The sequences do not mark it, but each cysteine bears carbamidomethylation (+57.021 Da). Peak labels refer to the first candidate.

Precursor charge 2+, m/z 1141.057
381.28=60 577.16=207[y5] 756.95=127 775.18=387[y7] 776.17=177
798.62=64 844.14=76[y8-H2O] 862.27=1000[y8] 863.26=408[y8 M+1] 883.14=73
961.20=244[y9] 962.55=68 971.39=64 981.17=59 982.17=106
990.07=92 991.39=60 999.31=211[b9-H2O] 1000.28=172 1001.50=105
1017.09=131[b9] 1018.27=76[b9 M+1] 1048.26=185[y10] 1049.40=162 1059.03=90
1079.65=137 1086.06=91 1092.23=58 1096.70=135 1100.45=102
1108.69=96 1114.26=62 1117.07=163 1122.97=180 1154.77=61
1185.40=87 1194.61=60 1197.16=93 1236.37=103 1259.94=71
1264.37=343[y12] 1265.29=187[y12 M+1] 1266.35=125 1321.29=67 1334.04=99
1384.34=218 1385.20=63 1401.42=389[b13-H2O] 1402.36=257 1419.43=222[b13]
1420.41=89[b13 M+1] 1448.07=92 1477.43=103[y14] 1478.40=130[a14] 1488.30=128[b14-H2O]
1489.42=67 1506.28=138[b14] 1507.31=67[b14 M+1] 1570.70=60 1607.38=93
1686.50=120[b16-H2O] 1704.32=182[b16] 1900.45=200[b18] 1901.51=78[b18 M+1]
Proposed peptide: ELTTETENVESSVSPTPVYAK (90%)
Molecular formula: C98H157N23O39; Monoisotopic mass: 2280.1009 Da; Share of listed intensity explained: 56%; Bonds covered: 8 of 20; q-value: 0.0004; Protein: S1 motif domain-containing protein (KP509_11G080900, A0A8T2TT73)

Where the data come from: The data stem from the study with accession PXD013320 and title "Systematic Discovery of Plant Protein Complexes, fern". Sample from Ceratopteris richardii. Experimental condition: run type: fraction series; material: frond extract; extract: native extract, size exclusion chromatography. The digesting enzyme was trypsin. Analysis was carried out on Orbitrap Fusion. Expect fragment mass errors of up to 0.5 m/z.